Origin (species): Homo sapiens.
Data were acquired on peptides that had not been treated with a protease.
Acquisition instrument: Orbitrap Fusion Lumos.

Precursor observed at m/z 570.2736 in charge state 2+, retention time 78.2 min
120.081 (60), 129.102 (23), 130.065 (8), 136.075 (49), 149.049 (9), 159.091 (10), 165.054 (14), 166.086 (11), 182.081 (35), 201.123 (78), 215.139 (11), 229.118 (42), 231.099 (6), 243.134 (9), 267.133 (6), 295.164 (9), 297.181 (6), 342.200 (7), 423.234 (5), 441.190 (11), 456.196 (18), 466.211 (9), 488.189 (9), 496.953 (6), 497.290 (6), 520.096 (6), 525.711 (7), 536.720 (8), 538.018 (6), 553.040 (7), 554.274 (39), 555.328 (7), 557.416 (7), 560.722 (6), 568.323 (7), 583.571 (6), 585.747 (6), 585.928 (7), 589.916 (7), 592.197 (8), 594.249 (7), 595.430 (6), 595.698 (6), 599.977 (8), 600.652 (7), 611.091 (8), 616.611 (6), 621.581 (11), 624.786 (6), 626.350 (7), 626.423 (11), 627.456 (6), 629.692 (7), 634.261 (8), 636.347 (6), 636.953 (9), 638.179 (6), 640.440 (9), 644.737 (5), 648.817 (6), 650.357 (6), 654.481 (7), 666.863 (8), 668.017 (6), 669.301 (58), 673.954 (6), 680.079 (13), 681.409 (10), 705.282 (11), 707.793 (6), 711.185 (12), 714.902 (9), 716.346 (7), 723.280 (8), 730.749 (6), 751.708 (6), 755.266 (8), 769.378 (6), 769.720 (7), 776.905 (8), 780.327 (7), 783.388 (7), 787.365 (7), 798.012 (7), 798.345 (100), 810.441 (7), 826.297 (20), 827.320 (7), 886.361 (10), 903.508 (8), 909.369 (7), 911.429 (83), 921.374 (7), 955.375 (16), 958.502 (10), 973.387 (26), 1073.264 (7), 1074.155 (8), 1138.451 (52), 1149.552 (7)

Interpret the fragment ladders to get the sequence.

With a charge of 2+, the precursor at m/z 570.2736 amounts to 1138.533 Da as a neutral molecule.

y ions read from the C-terminal end; the starting point is water plus a proton (19.018):
y1 166.086: +147.068 = F
y2 267.133: +101.047 = T
y3 423.234: +156.101 = R
y4 554.274: +131.040 = M
y5 669.301: +115.027 = D
y6 798.345: +129.044 = E
y7 911.429: +113.084 = L/I
Subtract the last y ion from the whole peptide (MH+): 228.11 = a gap that may be D + L/I, or E + V, or M + P (this step gives no order)

Reading the b ions from the N-terminus, with a proton (1.007) as the start:
b2 229.118: +228.111 = a gap that may be D + L/I, or E + V, or M + P (this step gives no order)
b3 342.200: +113.082 = L/I

What the steps support is (228.111 Da)LEDMRTF; they leave the rest open. Each L may be isoleucine.

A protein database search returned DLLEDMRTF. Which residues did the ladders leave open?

DL weighs 228.111, for the gap of 228.111.
The peptide's calculated mass is 1138.533 Da.

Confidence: confident, 99%
What each peak is: 120.081 imm. F; 166.086 y1; 201.123 a2; 229.118 b2; 267.133 y2; 342.200 b3; 423.234 y3; 554.274 y4; 669.301 y5; 780.327 y6-H2O; 798.345 y6; 911.429 y7